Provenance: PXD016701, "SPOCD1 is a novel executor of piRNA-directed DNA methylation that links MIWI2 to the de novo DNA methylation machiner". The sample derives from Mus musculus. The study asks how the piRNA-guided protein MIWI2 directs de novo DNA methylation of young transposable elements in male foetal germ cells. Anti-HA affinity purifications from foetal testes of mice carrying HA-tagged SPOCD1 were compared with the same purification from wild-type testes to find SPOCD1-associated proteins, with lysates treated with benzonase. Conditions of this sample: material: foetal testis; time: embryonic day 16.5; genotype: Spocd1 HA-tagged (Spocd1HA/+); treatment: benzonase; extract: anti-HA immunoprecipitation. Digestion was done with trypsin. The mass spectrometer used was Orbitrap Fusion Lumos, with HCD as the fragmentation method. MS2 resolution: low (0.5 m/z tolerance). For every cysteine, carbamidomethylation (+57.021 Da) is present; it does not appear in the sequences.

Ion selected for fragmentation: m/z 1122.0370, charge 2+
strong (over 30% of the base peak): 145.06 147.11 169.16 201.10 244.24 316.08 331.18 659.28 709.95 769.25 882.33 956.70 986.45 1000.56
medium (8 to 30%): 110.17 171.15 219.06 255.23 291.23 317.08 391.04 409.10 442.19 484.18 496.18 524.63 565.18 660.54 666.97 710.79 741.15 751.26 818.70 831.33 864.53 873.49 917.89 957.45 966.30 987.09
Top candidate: SPSHSSWLSTEGGRDSIQSPK, 0.99
PTMs: none
Theoretical neutral mass: 2242.0614 Da
Precursor error: -0.9 ppm
Cleavages seen: 10 of 20
Taxon: Mus musculus
Observed mass: 2242.059 Da
Residues the ladder does not order: S1-S3, S9-D15, S16-Q18
Annotation: 110.17 [immonium H] | 147.11 [y1] | 244.24 [y2] | 331.18 [y3] | 391.04 [b4-18] | 409.10 [b4] | 442.19 [y4-17] | 496.18 [b5] | 565.18 [b6-18] | 659.28 [y6] | 751.26 [b7-18] | 769.25 [b7] | 831.33 [y15^2+] | 882.33 [b8] | 917.89 [y17^2+] | 986.45 [y18^2+] | 1000.56 [b19^2+]